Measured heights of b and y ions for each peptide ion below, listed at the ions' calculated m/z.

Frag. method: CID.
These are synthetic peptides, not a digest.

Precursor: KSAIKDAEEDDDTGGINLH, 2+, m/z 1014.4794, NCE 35
383.204 160 y3
400.255 100 b4
496.288 40 y4
528.350 190 b5
553.309 70 y5
593.255 10 y11^2+
610.331 170 y6
643.377 200 b6
657.776 20 y12^2+
659.294 10 b12^2+
693.294 50 y13^2+
709.818 20 b13^2+
711.378 709 y7
714.414 120 b7
738.328 10 b14^2+
766.839 30 b15^2+
814.855 100 y15^2+
823.381 100 b16^2+
826.405 539 y8
843.457 320 b8
871.397 210 y16^2+
880.403 240 b17^2+
906.916 290 y17^2+
936.945 999 b18^2+
941.432 789 y9
950.432 929 y18^2+
972.500 300 b9
1056.459 320 y10
1087.527 559 b10
1185.502 310 y11
1202.554 559 b11
1314.544 220 y12
1317.580 809 b12
1385.582 609 y13
1418.628 160 b13
1475.650 80 b14
1500.609 509 y14
1532.671 60 b15
1628.703 240 y15
1645.755 290 b16
1741.787 50 y16
1759.798 110 b17
1812.825 20 y17
1872.882 290 b18

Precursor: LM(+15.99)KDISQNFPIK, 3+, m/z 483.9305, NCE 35
147.113 70 y1
252.628 90 b4^2+
260.197 40 y2
261.127 90 b2
309.170 60 b5^2+
352.686 90 b6^2+
357.250 370 y3
373.713 70 y6^2+
389.222 20 b3
416.715 80 b7^2+
417.229 180 y7^2+
473.737 220 b8^2+
504.249 320 b4
531.285 10 y9^2+
547.271 110 b9^2+
595.797 999 b10^2+
617.333 150 b5
618.361 559 y5
652.339 160 b11^2+
668.850 500 y11^2+
704.365 70 b6
746.420 220 y6
832.423 30 b7
833.452 110 y7
946.536 20 y8
1061.563 20 y9
1093.535 20 b9

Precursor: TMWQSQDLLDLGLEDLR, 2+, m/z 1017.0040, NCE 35
288.203 64 y2
403.230 154 y3
419.175 26 b3
465.748 64 y8^2+
522.290 51 y9^2+
532.273 154 y4
547.233 90 b4
578.832 102 y10^2+
634.265 64 b5
636.346 51 y11^2+
645.357 166 y5
700.375 64 y12^2+
702.378 871 y6
743.891 102 y13^2+
762.324 102 b6
807.920 64 y14^2+
815.462 602 y7
877.351 128 b7
900.960 346 y15^2+
930.489 999 y8
966.480 282 y16^2+
990.435 269 b8
1043.573 397 y9
1103.519 295 b9
1156.657 166 y10
1218.546 179 b10
1271.684 320 y11
1331.630 295 b11
1388.651 141 b12
1399.743 141 y12
1486.775 256 y13
1501.736 128 b13
1614.833 115 y14
1630.778 102 b14
1745.805 13 b15
1800.913 51 y15
1858.889 38 b16

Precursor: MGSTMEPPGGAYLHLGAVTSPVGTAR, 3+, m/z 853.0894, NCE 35
508.189 19 b5
600.346 38 y6
637.232 113 b6
687.378 38 y7
771.858 38 b15^2+
788.426 75 y8
835.887 57 b17^2+
863.965 38 y18^2+
885.421 75 b18^2+
887.495 38 y9
888.359 19 b9
912.492 75 y19^2+
935.945 38 b19^2+
961.018 999 y20^2+
979.461 38 b20^2+
1015.553 57 y11
1016.418 207 b11
1025.539 320 y21^2+
1091.060 132 y22^2+
1128.637 19 y12
1141.583 38 y23^2+

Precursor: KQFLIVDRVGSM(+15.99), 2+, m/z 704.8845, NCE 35
257.161 67 b2
310.107 44 y3
404.229 89 b3
409.175 67 y4
500.801 111 b8^2+
503.273 22 y9^2+
517.313 178 b4
550.335 67 b9^2+
565.276 422 y5
578.846 44 b10^2+
622.362 222 b11^2+
630.397 400 b5
640.837 178 y11^2+
680.303 422 y6
729.466 178 b6
779.372 999 y7
844.493 289 b7
892.456 688 y8
1000.594 111 b8
1005.540 355 y9
1099.662 155 b9
1152.608 644 y10
1156.684 44 b10
1280.667 244 y11

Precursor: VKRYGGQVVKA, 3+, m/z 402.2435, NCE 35
159.113 60 y3^2+
218.150 120 y2
228.171 60 b2
317.218 80 y3
329.698 10 y7^2+
331.193 50 b6^2+
384.272 430 b3
395.222 110 b7^2+
416.287 100 y4
444.756 699 b8^2+
489.280 529 y9^2+
494.290 999 b9^2+
544.345 20 y5
547.335 50 b4
553.327 599 y10^2+
558.338 460 b10^2+
601.367 10 y6
604.357 30 b5
661.378 50 b6
789.437 40 b7
888.505 60 b8
987.573 40 b9